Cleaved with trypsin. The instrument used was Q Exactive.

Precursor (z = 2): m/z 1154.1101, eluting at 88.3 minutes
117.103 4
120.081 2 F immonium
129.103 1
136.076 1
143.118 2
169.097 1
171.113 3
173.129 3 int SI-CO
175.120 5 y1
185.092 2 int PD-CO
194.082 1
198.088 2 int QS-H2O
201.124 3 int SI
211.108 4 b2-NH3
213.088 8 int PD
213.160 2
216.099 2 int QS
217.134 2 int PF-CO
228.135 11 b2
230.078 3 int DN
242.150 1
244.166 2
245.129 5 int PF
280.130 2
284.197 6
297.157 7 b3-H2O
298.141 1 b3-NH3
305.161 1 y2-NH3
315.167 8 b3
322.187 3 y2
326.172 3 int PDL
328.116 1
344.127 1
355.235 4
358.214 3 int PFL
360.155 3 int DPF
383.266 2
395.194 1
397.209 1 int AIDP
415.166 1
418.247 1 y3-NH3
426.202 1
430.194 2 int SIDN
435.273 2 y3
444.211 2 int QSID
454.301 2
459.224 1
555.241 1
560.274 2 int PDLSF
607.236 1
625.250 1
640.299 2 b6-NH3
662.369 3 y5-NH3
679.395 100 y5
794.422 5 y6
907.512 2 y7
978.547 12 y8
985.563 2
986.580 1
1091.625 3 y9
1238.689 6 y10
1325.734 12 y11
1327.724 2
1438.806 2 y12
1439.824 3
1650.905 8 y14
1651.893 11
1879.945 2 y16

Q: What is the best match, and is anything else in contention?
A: VQSIDNPDLSFIAIDPFLFR
Certainty: 0.99
Other possibilities: none close

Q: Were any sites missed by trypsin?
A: Zero missed sites.

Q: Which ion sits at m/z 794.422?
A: m/z 794.422 = y6; the last 6 residues (DPFLFR), charge 1+.